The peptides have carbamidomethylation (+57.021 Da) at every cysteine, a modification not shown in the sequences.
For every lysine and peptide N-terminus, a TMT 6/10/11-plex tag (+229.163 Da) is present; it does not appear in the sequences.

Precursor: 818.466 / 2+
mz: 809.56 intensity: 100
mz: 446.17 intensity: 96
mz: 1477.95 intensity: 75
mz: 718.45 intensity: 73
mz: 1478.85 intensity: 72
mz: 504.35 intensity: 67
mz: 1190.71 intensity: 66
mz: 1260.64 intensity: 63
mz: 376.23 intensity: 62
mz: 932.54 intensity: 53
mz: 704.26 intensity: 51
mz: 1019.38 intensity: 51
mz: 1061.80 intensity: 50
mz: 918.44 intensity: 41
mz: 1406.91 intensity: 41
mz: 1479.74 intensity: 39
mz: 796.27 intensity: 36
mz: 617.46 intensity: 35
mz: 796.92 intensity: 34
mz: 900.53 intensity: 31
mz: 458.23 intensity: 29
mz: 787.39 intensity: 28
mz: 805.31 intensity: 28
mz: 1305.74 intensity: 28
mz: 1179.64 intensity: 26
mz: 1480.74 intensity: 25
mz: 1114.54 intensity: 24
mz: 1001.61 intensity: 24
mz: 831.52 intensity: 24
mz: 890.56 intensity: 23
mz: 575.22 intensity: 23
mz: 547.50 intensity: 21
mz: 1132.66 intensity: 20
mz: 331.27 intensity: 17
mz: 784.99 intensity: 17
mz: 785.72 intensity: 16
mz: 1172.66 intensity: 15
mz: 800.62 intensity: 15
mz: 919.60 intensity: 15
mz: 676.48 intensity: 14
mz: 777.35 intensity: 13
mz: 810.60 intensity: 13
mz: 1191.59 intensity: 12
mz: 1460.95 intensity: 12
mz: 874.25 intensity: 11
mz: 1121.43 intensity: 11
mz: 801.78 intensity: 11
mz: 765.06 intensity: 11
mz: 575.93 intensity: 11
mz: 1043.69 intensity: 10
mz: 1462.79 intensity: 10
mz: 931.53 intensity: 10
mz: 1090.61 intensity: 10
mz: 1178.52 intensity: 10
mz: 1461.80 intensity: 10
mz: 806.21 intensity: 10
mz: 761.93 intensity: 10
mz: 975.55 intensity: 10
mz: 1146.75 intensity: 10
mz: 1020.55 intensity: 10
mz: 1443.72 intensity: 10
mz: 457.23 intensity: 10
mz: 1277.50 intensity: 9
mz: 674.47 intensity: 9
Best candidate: TDEETLTLQK
Certainty: 99%
Bonds covered: 9 of 9; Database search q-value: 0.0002; Source protein: Scavenger receptor class A member 3 (SCARA3, Q6AZY7); Species: Homo sapiens; Measured neutral mass: 1634.917 Da; Residues the ladder does not order: none
Fragment annotation: y1 at 376.23, y2 at 504.35, y3 at 617.46, y4 at 718.45, y5 at 831.52, y6 at 932.54, y7 at 1061.80, y8 at 1190.71, y9 at 1305.74, b1 at 331.27, b2 at 446.17, b3 at 575.22, b4 at 704.26, b5 at 805.31, b6 at 918.44, b7 at 1019.38, b8 at 1132.66, b9 at 1260.64, y8-H2O at 1172.66, b5-H2O at 787.39, b8-H2O at 1114.54, a5 at 777.35, precursor-H2O 2+ at 809.56, b5 isotope at 806.21, b6 isotope at 919.60, b7 isotope at 1020.55, y8 isotope at 1191.59

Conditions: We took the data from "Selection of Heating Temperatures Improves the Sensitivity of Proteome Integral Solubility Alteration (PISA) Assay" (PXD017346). This sample is of Homo sapiens origin. Lysates reduced (TCEP), alkylated (iodoacetamide), SP3 on-bead Lys-C/trypsin digestion, TMT labelling, pooling, high-pH reversed-phase fractionation into 24 fractions; LC-MS/MS with FAIMS on Orbitrap Fusion. Sample details: material: cell line lysate. The sample was digested using trypsin. The peptide ions were fragmented by CID; the mass spectrometer was Orbitrap Fusion. Fragment masses are of low resolution, good to about 0.5 m/z.